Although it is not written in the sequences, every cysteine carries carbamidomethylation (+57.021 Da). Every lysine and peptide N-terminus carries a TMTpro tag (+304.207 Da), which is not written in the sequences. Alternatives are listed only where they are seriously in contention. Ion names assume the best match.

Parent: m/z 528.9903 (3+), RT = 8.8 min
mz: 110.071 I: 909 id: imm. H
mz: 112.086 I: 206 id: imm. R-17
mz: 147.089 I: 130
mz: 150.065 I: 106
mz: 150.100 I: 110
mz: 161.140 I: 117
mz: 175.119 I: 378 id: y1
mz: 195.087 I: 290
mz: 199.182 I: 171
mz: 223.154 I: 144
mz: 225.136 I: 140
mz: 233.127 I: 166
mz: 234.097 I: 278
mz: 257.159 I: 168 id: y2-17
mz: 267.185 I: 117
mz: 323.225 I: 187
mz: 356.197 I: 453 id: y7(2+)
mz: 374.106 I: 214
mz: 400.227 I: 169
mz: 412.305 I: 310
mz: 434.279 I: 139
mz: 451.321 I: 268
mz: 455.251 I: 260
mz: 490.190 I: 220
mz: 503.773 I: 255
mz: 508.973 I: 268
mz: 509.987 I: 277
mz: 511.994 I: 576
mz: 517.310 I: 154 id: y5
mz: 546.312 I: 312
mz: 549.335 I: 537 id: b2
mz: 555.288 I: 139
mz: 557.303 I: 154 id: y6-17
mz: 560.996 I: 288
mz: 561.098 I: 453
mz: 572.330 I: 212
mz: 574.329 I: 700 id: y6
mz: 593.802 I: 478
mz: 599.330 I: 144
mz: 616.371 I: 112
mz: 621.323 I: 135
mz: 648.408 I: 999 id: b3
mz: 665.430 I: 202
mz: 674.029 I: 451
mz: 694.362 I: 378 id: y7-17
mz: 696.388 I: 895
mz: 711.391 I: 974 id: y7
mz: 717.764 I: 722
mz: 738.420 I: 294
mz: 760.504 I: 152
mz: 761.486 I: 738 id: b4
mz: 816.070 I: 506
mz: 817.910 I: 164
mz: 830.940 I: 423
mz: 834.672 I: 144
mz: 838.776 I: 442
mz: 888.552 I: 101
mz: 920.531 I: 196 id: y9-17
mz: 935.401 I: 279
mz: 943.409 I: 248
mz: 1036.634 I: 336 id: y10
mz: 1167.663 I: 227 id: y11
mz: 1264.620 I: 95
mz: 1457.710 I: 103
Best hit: LMVLIHGSGVVR, probability 99%
Chemical formula: C65[13C]7H126N18[15N]2O17S | Error: -1.0 ppm | Intensity explained: 38% | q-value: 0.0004 | Source protein: Cotranscriptional regulator ARB2A (ARB2A, Q8WUF8) | Position in protein: 150-161 | Stretches of unproven order: S8-V11

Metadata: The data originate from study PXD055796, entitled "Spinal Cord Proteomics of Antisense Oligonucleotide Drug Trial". Sample source (organism): Homo sapiens. Conditions of this sample: run type: fraction series; material: spinal cord tissue; extract: high-pH reversed-phase peptide fraction; fraction: 49. Protease: trypsin. Instrument and fragmentation method: Orbitrap Astral, HCD.